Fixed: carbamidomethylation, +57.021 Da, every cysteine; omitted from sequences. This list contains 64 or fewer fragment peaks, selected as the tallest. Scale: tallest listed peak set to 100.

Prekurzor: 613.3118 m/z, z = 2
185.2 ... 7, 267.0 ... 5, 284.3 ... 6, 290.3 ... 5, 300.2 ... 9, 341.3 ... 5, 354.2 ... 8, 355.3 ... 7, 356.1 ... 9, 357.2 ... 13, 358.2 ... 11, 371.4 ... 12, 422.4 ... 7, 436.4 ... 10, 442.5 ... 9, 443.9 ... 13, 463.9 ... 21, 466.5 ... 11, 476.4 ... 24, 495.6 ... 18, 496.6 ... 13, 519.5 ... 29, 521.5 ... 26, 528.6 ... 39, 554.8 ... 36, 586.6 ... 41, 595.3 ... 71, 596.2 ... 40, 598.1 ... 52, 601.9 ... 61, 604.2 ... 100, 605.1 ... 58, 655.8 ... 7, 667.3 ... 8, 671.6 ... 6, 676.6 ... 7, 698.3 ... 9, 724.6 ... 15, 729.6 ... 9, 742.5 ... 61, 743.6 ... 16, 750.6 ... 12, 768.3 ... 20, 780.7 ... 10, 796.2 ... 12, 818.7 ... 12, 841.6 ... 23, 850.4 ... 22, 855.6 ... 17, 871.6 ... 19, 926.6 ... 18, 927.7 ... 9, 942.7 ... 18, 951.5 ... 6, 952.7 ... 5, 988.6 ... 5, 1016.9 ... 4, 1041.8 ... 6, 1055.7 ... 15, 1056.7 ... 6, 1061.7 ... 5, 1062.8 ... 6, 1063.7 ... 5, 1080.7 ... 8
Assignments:
476.4,y4
742.5,y6
855.6,y7
926.6,y8
463.9,y8^2
1055.7,y9
528.6,y9^2
300.2,b3
371.4,b4
750.6,b7
951.5,b9
519.5,y9-18^2
466.5,b5-18
1061.7,b10-18
604.2,precursor-18^2
743.6,y6 isotope
927.7,y8 isotope
1056.7,y9 isotope
Ranked matches:
* AVEALHENSQK - 0.99
PTMs: none
Formula: C51H84N16O19
Theoretical neutral mass: 1224.6099 Da
Cleavages seen: 6 of 10
Protein's organism: Staphylococcus aureus
Measured neutral mass: 1224.609 Da
Termini: one end was not made by the enzyme

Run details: The sample was sourced from Staphylococcus aureus subsp. aureus str. Newman. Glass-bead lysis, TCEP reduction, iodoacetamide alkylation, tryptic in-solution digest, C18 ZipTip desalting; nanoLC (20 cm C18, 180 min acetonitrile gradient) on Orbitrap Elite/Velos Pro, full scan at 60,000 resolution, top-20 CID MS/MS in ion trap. The sample: strain: Newman; material: cells; medium: chemically defined medium without methionine; treatment: methionine addition after methionine deprivation; dose: 10 mM methionine. The digest was prepared with trypsin. MS2 resolution: low (0.5 m/z tolerance).